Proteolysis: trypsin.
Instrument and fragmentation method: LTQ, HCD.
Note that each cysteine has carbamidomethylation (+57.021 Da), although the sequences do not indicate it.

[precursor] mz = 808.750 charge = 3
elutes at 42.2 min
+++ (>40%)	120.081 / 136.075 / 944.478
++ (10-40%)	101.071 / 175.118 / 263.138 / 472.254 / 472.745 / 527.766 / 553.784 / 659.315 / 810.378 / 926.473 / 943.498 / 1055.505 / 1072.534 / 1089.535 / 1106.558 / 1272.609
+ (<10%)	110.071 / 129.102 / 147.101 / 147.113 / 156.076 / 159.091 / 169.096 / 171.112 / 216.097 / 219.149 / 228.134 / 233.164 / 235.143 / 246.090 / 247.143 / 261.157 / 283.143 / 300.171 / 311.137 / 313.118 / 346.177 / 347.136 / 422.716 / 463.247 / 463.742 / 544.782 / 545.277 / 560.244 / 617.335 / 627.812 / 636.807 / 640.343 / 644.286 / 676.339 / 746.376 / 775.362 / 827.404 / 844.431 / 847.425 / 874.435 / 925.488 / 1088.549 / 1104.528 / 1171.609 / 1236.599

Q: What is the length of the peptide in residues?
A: 21 amino acid residues.

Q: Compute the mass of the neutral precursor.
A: It is 2423.228 Da, since (m/z − 1.00728) × 3 gives that value.

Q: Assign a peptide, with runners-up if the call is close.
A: QPVHDVPAVYFVQPTESNLQR
How sure: confident
Also possible: none found

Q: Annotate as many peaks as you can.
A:
101.071,a1
110.071,imm(H)
120.081,imm(F)
136.075,imm(Y)
169.096,int. PA
171.112,int. AV
175.118,y1
219.149,int. FV-CO
228.134,int. VQ
235.143,int. VY-CO
247.143,int. FV
263.138,int. VY
283.143,int. YF-CO
311.137,int. YF
422.716,b8++
463.247,b9-H2O++
463.742,b9-NH3++
472.254,b9++
472.745,y8++
527.766,y9-H2O++
544.782,b10-H2O++
553.784,b10++
560.244,b5-NH3
617.335,y5
659.315,b6-NH3
676.339,b6
746.376,y6
827.404,b8-NH3
844.431,b8
847.425,y7
925.488,b9-H2O
926.473,b9-NH3
943.498,b9
944.478,y8
1055.505,y9-NH3
1072.534,y9
1088.549,b10-H2O
1089.535,b10-NH3
1106.558,b10
1171.609,y10
1236.599,b11-NH3

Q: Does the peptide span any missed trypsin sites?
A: No, none.